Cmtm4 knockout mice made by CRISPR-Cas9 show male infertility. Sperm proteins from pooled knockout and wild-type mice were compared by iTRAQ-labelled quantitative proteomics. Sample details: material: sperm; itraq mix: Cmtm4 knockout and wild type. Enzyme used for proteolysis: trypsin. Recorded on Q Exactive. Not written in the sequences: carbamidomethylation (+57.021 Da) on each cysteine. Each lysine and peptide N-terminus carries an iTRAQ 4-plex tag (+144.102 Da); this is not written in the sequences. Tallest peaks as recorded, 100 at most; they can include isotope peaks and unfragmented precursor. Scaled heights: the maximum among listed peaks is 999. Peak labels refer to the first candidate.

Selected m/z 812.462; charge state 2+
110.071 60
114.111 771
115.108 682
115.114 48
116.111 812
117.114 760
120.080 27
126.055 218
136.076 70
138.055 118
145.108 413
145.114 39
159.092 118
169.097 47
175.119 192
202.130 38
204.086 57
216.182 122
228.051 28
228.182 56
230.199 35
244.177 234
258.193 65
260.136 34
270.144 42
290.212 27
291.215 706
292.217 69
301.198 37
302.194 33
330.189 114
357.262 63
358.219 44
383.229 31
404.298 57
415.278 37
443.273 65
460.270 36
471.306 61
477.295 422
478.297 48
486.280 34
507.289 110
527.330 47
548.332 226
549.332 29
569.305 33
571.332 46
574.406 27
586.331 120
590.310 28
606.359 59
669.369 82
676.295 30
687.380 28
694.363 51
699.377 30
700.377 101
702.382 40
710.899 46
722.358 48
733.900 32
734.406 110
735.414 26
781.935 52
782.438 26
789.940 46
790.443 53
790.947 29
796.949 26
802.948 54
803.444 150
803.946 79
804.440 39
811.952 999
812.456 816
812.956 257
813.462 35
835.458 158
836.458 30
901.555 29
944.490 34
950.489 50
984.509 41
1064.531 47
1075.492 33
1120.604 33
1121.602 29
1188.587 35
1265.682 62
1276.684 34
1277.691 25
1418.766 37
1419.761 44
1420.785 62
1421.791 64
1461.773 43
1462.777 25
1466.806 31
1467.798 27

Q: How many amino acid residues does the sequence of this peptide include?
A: 12 residues long.

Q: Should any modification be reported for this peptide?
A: No, none.

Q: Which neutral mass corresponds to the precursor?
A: The value is 1622.909 Da, the product of (m/z − 1.00728) and 2.

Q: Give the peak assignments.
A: reporter (114.111), reporter (115.108), reporter (115.114), reporter (116.111), reporter (117.114), Y immonium (136.076), cleaved tag (145.108), a_1 (230.199), b_1 (258.193), TPA internal (270.144), y_1 (291.215), y_1+i (292.217), TPAI internal (383.229), y_3 (507.289), b_4 (527.330), y_4 (606.359), y_7 (984.509), y_10 (1265.682)

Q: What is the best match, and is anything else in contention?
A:
1. ITPAITNYVTDK (prob. 0.99)

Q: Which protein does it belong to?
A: Dynein axonemal heavy chain 12 (Dnah12, Q3V0Q1), residues 2453 to 2464.